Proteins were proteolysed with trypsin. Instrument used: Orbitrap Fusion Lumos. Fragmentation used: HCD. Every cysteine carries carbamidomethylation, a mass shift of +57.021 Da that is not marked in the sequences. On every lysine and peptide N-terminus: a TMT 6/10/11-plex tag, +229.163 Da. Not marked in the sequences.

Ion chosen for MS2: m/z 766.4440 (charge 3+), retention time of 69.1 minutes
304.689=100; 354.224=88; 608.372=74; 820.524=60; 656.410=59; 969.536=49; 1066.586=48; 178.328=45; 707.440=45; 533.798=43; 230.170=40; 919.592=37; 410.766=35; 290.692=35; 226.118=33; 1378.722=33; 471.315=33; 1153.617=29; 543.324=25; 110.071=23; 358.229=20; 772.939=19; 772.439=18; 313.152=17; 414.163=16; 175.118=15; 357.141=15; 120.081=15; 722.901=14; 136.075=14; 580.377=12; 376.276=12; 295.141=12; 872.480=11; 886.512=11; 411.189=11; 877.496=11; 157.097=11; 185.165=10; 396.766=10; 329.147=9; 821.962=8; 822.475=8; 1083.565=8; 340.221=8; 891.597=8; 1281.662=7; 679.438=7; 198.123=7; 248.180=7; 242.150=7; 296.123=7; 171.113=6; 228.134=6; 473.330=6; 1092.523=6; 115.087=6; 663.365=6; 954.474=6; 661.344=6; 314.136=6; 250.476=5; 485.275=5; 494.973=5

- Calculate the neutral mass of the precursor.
  The expression (m/z − 1.00728) × 3 evaluates to 2296.310 Da.

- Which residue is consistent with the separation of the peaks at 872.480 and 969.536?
  The gap amounts to 97.056; the matching residue is proline (P) at residue mass 97.053.

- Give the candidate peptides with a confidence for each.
  QLHVLVPQSPPTDLPGLTR
Confidence in the match: 0.99
Could also be: none in contention

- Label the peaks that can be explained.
  y1 (175.118); y5 (543.324); y6 (656.410); y8 (872.480); y9 (969.536); y9 2+ (485.275); y10 (1066.586); y10 2+ (533.798); y11 (1153.617); y13 (1378.722); b1 (358.229); b2 (471.315); b3 (608.372); b3 2+ (304.689); b4 (707.440); b4 2+ (354.224); b5 (820.524); b5 2+ (410.766); b6 (919.592); a3 (580.377); a6 (891.597); internal GL (171.113); internal PQ-CO (198.123); internal PQ (226.118); internal PQS-H2O (295.141); internal PTD-H2O (296.123); internal PQS (313.152); internal PTD (314.136); internal PPTD (411.189); imm. H (110.071); intact tag (230.170)

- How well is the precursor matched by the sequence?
  The calculated m/z comes out at 766.4441, for an error of -0.2 ppm.